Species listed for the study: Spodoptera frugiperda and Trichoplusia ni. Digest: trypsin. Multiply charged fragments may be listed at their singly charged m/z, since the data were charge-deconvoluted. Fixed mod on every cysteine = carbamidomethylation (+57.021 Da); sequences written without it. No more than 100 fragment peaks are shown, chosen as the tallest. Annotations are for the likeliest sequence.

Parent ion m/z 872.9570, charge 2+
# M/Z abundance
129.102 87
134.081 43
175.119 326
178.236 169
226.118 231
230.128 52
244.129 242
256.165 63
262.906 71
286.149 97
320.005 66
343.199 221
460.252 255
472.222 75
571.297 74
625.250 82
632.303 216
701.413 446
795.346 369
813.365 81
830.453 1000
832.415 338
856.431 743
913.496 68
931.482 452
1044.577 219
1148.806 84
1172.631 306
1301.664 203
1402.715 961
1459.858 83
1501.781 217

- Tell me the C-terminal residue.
  Residue: arginine (R).

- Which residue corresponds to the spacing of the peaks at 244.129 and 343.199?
  The peaks are 99.070 apart, matching valine (V) with residue mass 99.068.

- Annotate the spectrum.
  175.12,y1
226.12,b2-H2O
244.13,b2
343.20,b3
460.25,y4
632.30,y6
832.42,y8
913.50,b8
931.48,y9
1044.58,y10
1172.63,y11
1301.66,y12
1402.72,y13
1501.78,y14

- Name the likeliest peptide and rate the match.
  DKVTEQLVTVGDAVDR (high, 99%)

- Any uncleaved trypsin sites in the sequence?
  n = 1; after K2.

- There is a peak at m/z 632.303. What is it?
  The peak at m/z 632.303 comes from y6, that is, the last 6 residues (GDAVDR), charge 1+.

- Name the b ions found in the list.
  b2, b3 and b8.

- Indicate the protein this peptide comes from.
  Uncharacterized protein LOC113494126 isoform X1 (LOC113494126, A0A7E5VIJ3, Trichoplusia ni), residues 4262 to 4277.